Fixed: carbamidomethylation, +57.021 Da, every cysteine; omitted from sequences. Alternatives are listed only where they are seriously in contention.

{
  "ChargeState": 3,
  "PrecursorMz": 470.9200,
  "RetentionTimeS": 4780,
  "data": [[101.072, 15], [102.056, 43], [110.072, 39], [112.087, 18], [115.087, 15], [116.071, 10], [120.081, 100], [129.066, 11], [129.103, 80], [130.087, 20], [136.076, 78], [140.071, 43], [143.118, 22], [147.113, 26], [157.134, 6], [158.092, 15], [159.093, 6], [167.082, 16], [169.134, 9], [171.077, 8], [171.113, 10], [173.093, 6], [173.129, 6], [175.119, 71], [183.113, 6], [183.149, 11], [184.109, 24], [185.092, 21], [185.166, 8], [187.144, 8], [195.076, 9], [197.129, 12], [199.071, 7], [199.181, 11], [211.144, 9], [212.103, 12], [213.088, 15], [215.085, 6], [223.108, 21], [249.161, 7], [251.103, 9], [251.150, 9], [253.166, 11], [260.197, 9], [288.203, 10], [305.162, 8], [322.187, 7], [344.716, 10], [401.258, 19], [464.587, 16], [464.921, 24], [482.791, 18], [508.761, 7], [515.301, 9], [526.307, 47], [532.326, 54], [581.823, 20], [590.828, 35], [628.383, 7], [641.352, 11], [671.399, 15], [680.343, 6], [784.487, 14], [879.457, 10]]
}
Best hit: QTESYLRPLFR as its M+1 isotope [0.75]; alternatively Q(deam)TESYLRPLFR [0.15]
Either deamidation, or the instrument picked a heavier isotope.
Taxon: Homo sapiens
Peak labels (top candidate):
101.072 → a1+
102.056 → immonium E
112.087 → immonium R-NH3
120.081 → immonium F
136.076 → immonium Y
158.092 → y1-NH3+
175.119 → y1+
183.149 → int. PL-CO
211.144 → int. PL
212.103 → b2-H2O+
213.088 → b2-NH3+
223.108 → int. SY-CO
251.103 → int. SY
305.162 → y2-NH3+
322.187 → y2+
344.716 → y5++
401.258 → y6++
464.587 → precursor-H2O+++
464.921 → precursor-H2O+++ isotope
482.791 → y7++
515.301 → y4-NH3+
526.307 → y8++
532.326 → y4+
581.823 → y9-H2O++
590.828 → y9++
641.352 → y10++
671.399 → y5-NH3+
784.487 → y6-NH3+

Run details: The sample material stems from Homo sapiens. Conditions of this sample: material: peripheral blood mononuclear cells; treatment: untreated control; extract: nuclear proteins; method: Q Exactive LC-MS/MS. Cleavage enzyme: trypsin. The spectra were recorded with HCD fragmentation.